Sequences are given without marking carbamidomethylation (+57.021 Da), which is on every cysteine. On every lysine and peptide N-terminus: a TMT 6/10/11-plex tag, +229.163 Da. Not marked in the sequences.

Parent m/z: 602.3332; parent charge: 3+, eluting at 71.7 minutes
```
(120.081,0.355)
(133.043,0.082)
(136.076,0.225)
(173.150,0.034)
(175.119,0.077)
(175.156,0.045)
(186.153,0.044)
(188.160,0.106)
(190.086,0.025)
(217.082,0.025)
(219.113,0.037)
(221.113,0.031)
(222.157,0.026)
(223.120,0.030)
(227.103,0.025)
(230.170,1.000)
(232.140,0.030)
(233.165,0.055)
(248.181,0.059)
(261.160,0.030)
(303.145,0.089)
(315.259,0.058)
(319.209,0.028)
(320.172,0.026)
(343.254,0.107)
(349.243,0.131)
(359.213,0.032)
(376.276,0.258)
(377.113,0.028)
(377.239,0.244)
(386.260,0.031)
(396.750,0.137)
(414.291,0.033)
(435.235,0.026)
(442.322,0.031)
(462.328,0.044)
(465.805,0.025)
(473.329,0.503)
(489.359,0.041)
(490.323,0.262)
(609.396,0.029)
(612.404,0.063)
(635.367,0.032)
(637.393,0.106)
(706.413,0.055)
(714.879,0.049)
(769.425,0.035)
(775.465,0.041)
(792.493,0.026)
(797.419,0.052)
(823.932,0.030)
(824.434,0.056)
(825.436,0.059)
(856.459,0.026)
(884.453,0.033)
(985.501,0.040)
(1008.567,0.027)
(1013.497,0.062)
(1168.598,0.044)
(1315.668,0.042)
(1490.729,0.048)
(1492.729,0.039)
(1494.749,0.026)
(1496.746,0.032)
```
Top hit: FLFCSEYRPK
Confidence in the match: 0.99
Share of listed intensity explained: 74% | Bonds covered: 8 of 9 | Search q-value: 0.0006 | Neutral mass: 1803.978 Da
Peak labels:
- 376.28: y1+
- 473.33: y2+
- 792.49: y4+
- 396.75: y4++
- 1008.57: y6+
- 1168.60: y7+
- 1315.67: y8+
- 714.88: y9++
- 377.24: b1+
- 490.32: b2+
- 637.39: b3+
- 797.42: b4+
- 884.45: b5+
- 1013.50: b6+
- 612.40: y3-NH3+
- 775.47: y4-NH3+
- 349.24: a1+
- 462.33: a2+
- 609.40: a3+
- 769.43: a4+
- 856.46: a5+
- 985.50: a6+
- 217.08: int(SE)
- 233.17: int(LF-CO)
- 261.16: int(LF)
- 320.17: int(YR)
- 377.11: int(CSE)
- 120.08: Imm-F
- 133.04: Imm-C(cam)
- 136.08: Imm-Y
- 230.17: whole tag

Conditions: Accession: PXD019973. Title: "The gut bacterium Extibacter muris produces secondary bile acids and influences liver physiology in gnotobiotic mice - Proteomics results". The sample material stems from Mus musculus. Sample details: material: liver. Protein cleavage by trypsin. The instrument was Q Exactive HF.